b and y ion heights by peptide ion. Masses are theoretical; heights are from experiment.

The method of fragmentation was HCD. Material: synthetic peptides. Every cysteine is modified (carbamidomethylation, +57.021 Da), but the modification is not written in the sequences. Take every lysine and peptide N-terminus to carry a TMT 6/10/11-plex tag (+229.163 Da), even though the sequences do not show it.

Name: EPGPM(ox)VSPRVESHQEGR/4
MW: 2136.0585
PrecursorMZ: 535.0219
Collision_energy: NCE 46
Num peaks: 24
175.1190 12 y1+
181.0951 5 y3++
232.1404 28 y2+
313.6539 4 y5++
357.1699 2 y6++
359.2128 69 b1+
361.1830 14 y3+
456.2656 14 b2+
471.2254 7 y8++
489.2416 23 y4+
513.2870 100 b3+
549.2759 1 y9++
597.8024 11 y10++
598.8184 2 b9++
610.3398 2 b4+
626.3005 7 y5+
641.3184 10 y11++
690.8525 10 y12++
712.8739 1 b11++
713.3325 9 y6+
756.3899 2 b12++
757.3752 3 b5+
842.3751 6 y7+
941.4435 6 y8+

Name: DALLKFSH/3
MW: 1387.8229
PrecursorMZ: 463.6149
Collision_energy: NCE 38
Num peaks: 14
156.0768 87 y1+
243.1088 23 y2+
345.1971 12 b1+
374.2212 2 y4++
390.1772 5 y3+
416.2343 23 b2+
430.7632 1 y5++
500.3338 100 b5++
529.3184 37 b3+
573.8680 35 b6++
617.3840 25 b7++
642.4024 10 b4+
747.4351 4 y4+
860.5192 1 y5+

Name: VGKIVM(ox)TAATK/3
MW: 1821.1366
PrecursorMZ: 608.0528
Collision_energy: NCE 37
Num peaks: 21
329.2386 26 b1+
372.2626 34 b3++
376.2757 46 y1+
386.2601 7 b2+
428.8047 70 b4++
477.3234 39 y2+
478.3389 100 b5++
548.3605 63 y3+
551.8566 25 b6++
619.3976 65 y4+
637.8990 22 b8++
673.4175 14 b9++
720.4453 45 y5+
723.9413 8 b10++
747.4599 14 y10++
856.6021 10 b4+
867.4807 11 y6+
955.6705 9 b5+
966.5491 5 y7+
1079.6332 4 y8+
1274.7906 4 b8+

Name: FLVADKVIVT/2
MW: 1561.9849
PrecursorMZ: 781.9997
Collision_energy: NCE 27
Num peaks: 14
377.2386 6 b1+
490.3227 7 b2+
566.8602 7 b6++
589.3911 10 b3+
616.3943 29 b7++
660.4282 3 b4+
672.9364 74 b8++
722.4706 100 b9++
775.4551 23 b5+
788.5443 19 y5+
903.5712 4 y6+
974.6083 9 y7+
1073.6768 8 y8+
1186.7609 8 y9+

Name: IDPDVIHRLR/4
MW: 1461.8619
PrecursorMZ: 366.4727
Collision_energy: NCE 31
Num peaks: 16
175.1190 15 y1+
222.6557 2 y3++
288.2030 6 y2+
291.1852 27 y4++
335.8699 11 y8+++
343.2543 39 b1+
347.7272 44 y5++
397.2614 70 y6++
444.3041 2 y3+
454.7749 54 y7++
458.2812 100 b2+
503.3012 21 y8++
555.3340 6 b3+
581.3630 5 y4+
670.3609 17 b4+
694.4471 1 y5+

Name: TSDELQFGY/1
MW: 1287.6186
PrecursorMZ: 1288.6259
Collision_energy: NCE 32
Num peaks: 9
239.1026 1 y2+
331.2179 11 b1+
418.2499 7 b2+
533.2769 70 b3+
662.3195 87 b4+
775.4035 67 b5+
903.4621 100 b6+
1050.5305 33 b7+
1107.5520 17 b8+

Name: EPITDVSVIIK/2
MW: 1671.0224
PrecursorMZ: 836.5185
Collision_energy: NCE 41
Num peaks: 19
359.2128 100 b1+
376.2757 64 y1+
456.2656 21 b2+
489.3598 46 y2+
569.3496 17 b3+
602.4438 40 y3+
670.3973 7 b4+
701.5123 11 y4+
785.4243 55 b5+
788.5443 26 y5+
884.4927 17 b6+
887.6127 17 y6+
971.5247 26 b7+
1002.6396 8 y7+
1070.5931 13 b8+
1103.6874 11 y8+
1183.6771 11 b9+
1296.7612 2 b10+
1313.8242 16 y10+

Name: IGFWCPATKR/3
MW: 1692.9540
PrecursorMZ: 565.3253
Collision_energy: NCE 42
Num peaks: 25
175.1190 76 y1+
266.6920 5 y2++
317.2159 5 y3++
343.2543 44 b1+
352.7345 2 y4++
400.2757 54 b2+
401.2608 35 y5++
481.2762 14 y6++
532.3768 4 y2+
547.3442 100 b3+
574.3158 14 y7++
633.4245 4 y3+
647.8500 6 y8++
676.3608 37 y9++
704.4617 5 y4+
733.4235 37 b4+
801.5144 37 y5+
893.4541 13 b5+
961.5450 15 y6+
990.5069 2 b6+
1061.5439 2 b7+
1147.6244 8 y7+
1162.5917 1 b8+
1294.6927 1 y8+
1351.7142 5 y9+